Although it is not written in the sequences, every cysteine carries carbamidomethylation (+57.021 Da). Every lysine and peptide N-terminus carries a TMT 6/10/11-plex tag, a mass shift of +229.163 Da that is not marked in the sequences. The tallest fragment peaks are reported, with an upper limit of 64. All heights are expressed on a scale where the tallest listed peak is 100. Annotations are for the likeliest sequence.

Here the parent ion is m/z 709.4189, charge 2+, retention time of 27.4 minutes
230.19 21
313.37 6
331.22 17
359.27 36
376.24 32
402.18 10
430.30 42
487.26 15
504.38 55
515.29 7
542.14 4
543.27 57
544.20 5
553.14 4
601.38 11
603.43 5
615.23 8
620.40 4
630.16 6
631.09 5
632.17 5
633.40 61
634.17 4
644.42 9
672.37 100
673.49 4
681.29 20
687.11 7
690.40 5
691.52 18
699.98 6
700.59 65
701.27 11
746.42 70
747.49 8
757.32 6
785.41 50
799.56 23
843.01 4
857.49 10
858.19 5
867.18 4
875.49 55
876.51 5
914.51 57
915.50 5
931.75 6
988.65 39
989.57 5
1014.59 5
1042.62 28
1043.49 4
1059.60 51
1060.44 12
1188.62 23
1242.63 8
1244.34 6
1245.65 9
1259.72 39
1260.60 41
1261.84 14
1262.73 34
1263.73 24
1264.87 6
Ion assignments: {"376.24": "y1", "504.38": "y2", "633.40": "y3", "746.42": "y4", "875.49": "y5", "988.65": "y6", "1059.60": "y7", "359.27": "b1", "430.30": "b2", "543.27": "b3", "672.37": "b4", "785.41": "b5", "914.51": "b6", "487.26": "y2-NH3", "857.49": "y5-H2O", "331.22": "a1", "402.18": "a2", "515.29": "a3", "644.42": "a4", "1014.59": "a7", "1042.62": "b7 or y7-NH3", "700.59": "precursor-H2O++", "544.20": "b3 M+1", "673.49": "b4 M+1", "747.49": "y4 M+1", "876.51": "y5 M+1", "915.50": "b6 M+1", "989.57": "y6 M+1", "1060.44": "y7 M+1"}
Top candidate: EALELEQK - very high, 99%
Mods: only the fixed ones | Calculated mass: 1416.8230 Da | Share of listed intensity explained: 69% | Bonds covered: 7 of 7 | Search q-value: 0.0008 | Organism: Mus musculus | Order taken from the database: none

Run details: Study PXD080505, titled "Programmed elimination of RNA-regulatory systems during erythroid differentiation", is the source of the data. The study covers Homo sapiens and Mus musculus. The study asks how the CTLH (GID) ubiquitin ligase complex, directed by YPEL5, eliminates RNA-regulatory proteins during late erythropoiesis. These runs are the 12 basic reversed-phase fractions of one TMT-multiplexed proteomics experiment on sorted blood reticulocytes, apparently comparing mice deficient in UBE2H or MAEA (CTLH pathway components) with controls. Recorded for this sample: material: sorted blood reticulocytes; method: TMT multiplexed, SPS-MS3 with FAIMS; fraction: BPRP fraction 09. Digest: trypsin. Acquired with CID fragmentation. Fragments were measured at unit resolution, so match them within 0.5 m/z.